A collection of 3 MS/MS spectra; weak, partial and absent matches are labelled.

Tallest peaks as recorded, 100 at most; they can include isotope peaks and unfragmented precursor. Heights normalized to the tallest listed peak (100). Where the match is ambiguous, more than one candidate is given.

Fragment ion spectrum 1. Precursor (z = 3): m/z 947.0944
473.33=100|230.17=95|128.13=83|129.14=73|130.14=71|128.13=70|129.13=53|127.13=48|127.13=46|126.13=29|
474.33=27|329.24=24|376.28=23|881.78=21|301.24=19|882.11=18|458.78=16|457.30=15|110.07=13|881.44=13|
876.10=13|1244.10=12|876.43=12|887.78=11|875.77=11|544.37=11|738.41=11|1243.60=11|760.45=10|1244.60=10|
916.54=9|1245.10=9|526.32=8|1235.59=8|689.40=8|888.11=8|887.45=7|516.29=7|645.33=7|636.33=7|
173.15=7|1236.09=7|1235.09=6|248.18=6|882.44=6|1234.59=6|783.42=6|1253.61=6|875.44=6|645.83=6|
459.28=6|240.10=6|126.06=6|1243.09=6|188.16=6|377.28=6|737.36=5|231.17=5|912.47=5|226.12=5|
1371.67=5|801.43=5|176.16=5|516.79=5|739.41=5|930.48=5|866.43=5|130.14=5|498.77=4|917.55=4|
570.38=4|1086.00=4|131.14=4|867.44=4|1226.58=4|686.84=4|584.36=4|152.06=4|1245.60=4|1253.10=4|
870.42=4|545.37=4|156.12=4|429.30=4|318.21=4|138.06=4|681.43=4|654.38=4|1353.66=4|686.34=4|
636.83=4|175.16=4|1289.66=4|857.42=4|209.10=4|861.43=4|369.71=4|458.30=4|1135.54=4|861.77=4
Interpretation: unknown
Measured neutral mass: 2838.261 Da

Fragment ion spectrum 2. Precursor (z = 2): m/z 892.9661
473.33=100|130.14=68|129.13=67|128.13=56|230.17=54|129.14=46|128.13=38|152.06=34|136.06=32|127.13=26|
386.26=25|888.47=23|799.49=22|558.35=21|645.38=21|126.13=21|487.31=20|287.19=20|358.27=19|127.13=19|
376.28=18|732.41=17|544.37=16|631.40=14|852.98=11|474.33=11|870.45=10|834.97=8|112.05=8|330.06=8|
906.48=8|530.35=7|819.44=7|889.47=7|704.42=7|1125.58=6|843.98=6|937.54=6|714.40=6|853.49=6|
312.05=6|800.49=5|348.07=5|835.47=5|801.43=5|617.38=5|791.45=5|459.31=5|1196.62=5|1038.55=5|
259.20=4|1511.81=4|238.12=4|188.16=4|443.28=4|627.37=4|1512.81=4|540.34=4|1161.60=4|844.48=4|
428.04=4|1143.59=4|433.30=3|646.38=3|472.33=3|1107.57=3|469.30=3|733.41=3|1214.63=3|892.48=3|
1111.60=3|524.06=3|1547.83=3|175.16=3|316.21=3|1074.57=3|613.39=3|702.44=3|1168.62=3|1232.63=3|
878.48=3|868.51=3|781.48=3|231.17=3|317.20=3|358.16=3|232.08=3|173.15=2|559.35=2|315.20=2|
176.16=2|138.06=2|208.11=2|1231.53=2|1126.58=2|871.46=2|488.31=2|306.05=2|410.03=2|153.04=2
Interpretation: [TMT6plex]-GVTASSSS[Phospho]PASAPK[TMT6plex] (98%)
Formula: C67[13C]8H128N17[15N]2O28P
From protein: Neural cell adhesion molecule 1 (Ncam1, P13595)
Location: 880-893
Measured neutral mass: 1783.918 Da
Order not fixed by the main ion series: none
Assignments: 126.13 reporter ion, 127.13 reporter ion, 127.13 reporter ion, 128.13 reporter ion, 128.13 reporter ion, 129.13 reporter ion, 129.14 reporter ion, 130.14 reporter ion, 230.17 intact tag, 231.17 intact tag isotope, 259.20 a1, 287.19 b1, 358.27 a2, 376.28 y1, 386.26 b2, 459.31 a3, 469.30 b3-H2O, 473.33 y2, 474.33 y2 isotope, 487.31 b3, 488.31 b3 isotope, 530.35 a4, 540.34 b4-H2O, 544.37 y3, 558.35 b4, 559.35 b4 isotope, 613.39 y4-H2O, 617.38 a5, 627.37 b5-H2O, 631.40 y4, 645.38 b5, 646.38 b5 isotope, 702.44 y5, 704.42 a6, 714.40 b6-H2O, 732.41 b6, 733.41 b6 isotope, 781.48 y6-H2O, 791.45 a7, 799.49 y6, 800.49 y6 isotope, 801.43 b7-H2O, 819.44 b7, 843.98 parent-H3PO4^2, 844.48 parent-H3PO4^2 isotope, 868.51 y7-H3PO4, 888.47 b8-H3PO4, 889.47 b8-H3PO4 isotope, 1143.59 b11-H3PO4, 1214.63 b12-H3PO4

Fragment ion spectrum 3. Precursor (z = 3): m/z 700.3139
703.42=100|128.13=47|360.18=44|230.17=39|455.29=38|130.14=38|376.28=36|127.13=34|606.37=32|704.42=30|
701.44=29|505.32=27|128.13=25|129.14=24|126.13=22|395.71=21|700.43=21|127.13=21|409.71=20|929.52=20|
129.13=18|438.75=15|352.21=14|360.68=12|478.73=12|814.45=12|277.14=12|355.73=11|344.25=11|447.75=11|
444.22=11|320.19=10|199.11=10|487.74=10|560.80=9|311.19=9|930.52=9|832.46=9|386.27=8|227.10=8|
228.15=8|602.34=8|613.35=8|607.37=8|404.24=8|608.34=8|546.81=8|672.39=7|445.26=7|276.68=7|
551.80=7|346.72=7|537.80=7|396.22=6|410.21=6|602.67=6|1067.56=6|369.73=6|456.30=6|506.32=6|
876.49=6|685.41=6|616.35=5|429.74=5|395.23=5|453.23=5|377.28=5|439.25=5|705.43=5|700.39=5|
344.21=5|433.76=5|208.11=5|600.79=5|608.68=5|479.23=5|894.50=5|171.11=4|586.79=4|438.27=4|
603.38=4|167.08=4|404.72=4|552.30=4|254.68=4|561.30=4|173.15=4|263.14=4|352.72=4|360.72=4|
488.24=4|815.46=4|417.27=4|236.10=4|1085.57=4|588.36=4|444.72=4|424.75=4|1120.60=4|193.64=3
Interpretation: [TMT6plex]-RS[Phospho]PS[Phospho]VSS[Phospho]PEPTEK[TMT6plex] (75%); [TMT6plex]-RS[Phospho]PS[Phospho]VS[Phospho]SPEPTEK[TMT6plex] (15%); [TMT6plex]-RS[Phospho]PSVS[Phospho]S[Phospho]PEPTEK[TMT6plex] (10%)
The doubt is over which residue is modified.
From protein: Serine/arginine repetitive matrix protein 2 (Srrm2, Q8BTI8)
Location: 1682-1694
Measured neutral mass: 2097.920 Da
Assignments, taking the likeliest candidate: 126.13 reporter ion, 127.13 reporter ion, 127.13 reporter ion, 128.13 reporter ion, 128.13 reporter ion, 129.13 reporter ion, 129.14 reporter ion, 130.14 reporter ion, 171.11 PT-CO internal, 193.64 b1^2, 199.11 PT internal, 227.10 PE internal, 228.15 b2-H3PO4^2, 230.17 intact tag, 276.68 b3-H3PO4^2, 277.14 b2^2, 352.21 y4^2, 352.72 y4^2 isotope, 360.18 b4-H3PO4^2, 360.68 b4-H3PO4^2 isotope, 376.28 y1, 377.28 y1 isotope, 386.27 b1, 409.71 b5-H3PO4^2, 410.21 b5-H3PO4^2 isotope, 453.23 b6-H3PO4^2, 455.29 b2-H3PO4, 456.30 b2-H3PO4 isotope, 505.32 y2, 506.32 y2 isotope, 588.36 y3-H2O, 606.37 y3, 607.37 y3 isotope, 685.41 y4-H2O, 703.42 y4, 704.42 y4 isotope, 705.43 y4 2nd isotope, 814.45 y5-H2O, 815.46 y5-H2O isotope, 832.46 y5, 929.52 y6, 930.52 y6 isotope, 1085.57 y8-H3PO4

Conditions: The sample analysed here came from Mus musculus. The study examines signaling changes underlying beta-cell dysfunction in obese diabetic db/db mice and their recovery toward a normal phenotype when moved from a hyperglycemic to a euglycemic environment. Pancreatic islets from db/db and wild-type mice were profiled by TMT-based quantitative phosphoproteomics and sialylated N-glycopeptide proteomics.